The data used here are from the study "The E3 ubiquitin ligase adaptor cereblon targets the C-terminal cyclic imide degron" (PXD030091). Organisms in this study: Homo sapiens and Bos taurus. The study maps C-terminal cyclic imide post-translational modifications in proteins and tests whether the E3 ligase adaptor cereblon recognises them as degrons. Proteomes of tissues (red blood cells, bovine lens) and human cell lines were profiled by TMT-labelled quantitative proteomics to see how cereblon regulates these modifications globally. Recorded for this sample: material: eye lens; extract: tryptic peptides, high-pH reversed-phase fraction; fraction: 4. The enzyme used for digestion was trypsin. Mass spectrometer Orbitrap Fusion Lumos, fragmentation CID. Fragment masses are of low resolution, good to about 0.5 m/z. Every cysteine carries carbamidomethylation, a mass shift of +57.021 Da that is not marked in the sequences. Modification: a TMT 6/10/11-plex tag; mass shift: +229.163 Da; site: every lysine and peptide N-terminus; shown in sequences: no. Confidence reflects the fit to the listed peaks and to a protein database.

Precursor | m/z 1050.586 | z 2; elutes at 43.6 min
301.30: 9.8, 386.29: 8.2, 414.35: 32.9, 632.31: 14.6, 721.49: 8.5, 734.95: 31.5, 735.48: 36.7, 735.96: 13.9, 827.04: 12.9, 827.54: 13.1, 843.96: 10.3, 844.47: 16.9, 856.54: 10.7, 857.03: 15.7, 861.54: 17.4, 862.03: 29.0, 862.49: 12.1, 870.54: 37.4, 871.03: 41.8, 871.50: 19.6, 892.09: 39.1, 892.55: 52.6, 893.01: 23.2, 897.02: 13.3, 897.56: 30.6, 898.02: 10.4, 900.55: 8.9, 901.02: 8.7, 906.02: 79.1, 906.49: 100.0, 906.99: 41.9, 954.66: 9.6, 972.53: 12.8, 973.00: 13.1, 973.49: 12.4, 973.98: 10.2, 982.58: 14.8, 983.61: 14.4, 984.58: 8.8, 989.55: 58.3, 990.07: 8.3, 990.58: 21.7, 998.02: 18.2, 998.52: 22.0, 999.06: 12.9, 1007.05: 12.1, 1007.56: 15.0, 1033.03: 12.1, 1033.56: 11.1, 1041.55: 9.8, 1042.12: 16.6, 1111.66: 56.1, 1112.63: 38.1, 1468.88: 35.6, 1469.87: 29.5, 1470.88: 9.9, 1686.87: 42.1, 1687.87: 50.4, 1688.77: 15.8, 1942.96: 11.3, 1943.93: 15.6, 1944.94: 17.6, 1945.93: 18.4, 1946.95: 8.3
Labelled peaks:
301.30: b1
386.29: a2
414.35: b2
632.31: y7
734.95: b9^2+
827.04: b11^2+
843.96: y14^2+
870.54: b12^2+
900.55: y15^2+
906.49: b13^2+
954.66: a7 or b14^2+
972.53: y8-NH3
982.58: b7
989.55: y8
998.02: b15^2+
1041.55: p-H2O^2+
1111.66: b8
1112.63: b8 isotope
1468.88: b9
1469.87: b9 isotope
1686.87: y14
1687.87: y14 isotope
ID: AIPVSREEKPSSAPSS (very high, 99%)
PTMs: only the fixed ones | Elemental formula: C85[13C]8H156N22[15N]2O30 | Share of listed intensity explained: 44% | Backbone bonds with an ion: 9 of 15 | Taxon: Bos taurus | Order taken from the database: P3-E7, P10-S11, P14-S15